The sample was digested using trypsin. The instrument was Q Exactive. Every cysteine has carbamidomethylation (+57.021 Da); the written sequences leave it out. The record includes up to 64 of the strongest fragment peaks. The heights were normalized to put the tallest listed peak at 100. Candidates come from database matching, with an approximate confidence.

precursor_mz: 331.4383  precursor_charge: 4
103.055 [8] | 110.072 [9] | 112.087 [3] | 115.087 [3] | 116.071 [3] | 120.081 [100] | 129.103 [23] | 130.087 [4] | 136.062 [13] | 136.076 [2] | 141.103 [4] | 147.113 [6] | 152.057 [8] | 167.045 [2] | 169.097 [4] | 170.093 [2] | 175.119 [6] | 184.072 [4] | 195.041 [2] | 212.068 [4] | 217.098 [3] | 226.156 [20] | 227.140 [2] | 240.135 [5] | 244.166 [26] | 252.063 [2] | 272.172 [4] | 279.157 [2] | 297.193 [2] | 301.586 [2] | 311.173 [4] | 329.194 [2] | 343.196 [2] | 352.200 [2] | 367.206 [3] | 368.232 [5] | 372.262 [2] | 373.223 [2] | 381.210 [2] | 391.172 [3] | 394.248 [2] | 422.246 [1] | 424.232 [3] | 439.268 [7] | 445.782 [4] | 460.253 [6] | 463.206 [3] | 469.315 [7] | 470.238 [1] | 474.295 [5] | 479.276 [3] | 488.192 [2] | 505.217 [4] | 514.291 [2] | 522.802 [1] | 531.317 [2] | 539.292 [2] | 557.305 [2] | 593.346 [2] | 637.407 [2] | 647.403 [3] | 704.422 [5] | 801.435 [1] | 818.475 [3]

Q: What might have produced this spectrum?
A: FNNGPRPAPKPK
Confidence: near certain, 99%
Also possible: none close

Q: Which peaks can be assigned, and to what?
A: 112.087 immonium R-NH3, 120.081 immonium F, 129.103 y1-H2O, 130.087 y1-NH3, 141.103 internal PA-CO, 147.113 y1, 169.097 internal PA, 226.156 y2-H2O, 227.140 y2-NH3, 244.166 y2, 297.193 internal APK, 372.262 y3, 394.248 internal PAPK, 445.782 y8 2+, 469.315 y4, 474.295 y9 2+, 522.802 y10-NH3 2+, 531.317 y10 2+, 637.407 y6, 647.403 internal PRPAPK

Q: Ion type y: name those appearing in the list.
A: y1, y2, y3, y4, y6, y8, y9 and y10.

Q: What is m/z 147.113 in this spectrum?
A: m/z 147.113 corresponds to y1, i.e. the last residue (K), charge 1+.

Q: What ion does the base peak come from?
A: The m/z 120.081 peak is immonium F, meaning the immonium ion of phenylalanine.